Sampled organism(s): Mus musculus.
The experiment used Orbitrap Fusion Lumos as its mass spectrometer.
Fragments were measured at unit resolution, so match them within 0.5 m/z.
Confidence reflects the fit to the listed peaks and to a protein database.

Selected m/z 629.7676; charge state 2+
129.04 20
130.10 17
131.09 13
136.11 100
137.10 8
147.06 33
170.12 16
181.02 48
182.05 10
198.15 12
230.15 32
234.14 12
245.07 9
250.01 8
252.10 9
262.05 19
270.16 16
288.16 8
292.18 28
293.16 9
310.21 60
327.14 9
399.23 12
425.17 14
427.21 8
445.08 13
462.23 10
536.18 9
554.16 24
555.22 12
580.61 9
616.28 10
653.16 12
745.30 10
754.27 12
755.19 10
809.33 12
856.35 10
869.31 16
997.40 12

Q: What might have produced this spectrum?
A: {"NM[+15.9949]QDTVEDYK": "99%"}

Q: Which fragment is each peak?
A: 129.04 -> y1-18; 136.11 -> immonium Y; 147.06 -> y1; 234.14 -> a2; 245.07 -> b2-17; 262.05 -> b2; 292.18 -> y2-18; 310.21 -> y2; 327.14 -> y5^2; 425.17 -> y3; 536.18 -> y4-18; 554.16 -> y4; 555.22 -> y4 iso1; 653.16 -> y5; 754.27 -> y6; 869.31 -> y7; 997.40 -> y8

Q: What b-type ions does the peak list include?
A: b2.

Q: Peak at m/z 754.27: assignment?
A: That's y6 at m/z 754.27, in other words the last 6 residues (TVEDYK), charge 1+.